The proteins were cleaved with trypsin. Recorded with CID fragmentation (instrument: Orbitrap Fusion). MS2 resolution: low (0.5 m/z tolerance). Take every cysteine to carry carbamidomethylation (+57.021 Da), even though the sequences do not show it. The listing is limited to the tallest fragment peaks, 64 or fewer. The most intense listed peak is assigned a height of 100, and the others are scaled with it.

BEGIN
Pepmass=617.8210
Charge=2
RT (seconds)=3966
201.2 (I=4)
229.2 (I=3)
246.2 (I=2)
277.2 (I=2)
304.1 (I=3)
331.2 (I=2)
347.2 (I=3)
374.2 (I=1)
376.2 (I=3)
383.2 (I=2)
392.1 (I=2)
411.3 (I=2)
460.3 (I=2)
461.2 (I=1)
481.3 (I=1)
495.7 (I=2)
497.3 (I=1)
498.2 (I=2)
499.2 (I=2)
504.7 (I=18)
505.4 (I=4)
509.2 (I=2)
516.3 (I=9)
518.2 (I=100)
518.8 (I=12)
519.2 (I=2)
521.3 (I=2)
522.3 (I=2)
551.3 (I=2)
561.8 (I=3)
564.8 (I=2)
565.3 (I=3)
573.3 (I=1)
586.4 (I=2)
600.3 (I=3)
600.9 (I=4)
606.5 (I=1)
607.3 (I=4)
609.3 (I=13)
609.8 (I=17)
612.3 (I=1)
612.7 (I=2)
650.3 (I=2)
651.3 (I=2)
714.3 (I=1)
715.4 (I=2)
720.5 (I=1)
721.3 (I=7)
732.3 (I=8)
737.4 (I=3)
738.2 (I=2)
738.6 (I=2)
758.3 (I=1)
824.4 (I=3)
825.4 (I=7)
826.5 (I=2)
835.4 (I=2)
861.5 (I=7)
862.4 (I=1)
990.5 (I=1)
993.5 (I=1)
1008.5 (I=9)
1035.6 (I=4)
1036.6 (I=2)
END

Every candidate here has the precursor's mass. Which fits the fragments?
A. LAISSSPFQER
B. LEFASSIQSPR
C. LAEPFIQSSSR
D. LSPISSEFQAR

(D)
Ion matches (b and y): 1 for A, 2 for B, 3 for C and 12 for D.

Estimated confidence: 0.99
Peaks accounted for:
201.2 → b2
229.2 → y2-NH3
383.2 → a4
411.3 → b4
518.2 → y9++
521.3 → y4
609.8 → p-NH3++
737.4 → y6
824.4 → y7
861.5 → b8
862.4 → b8 isotope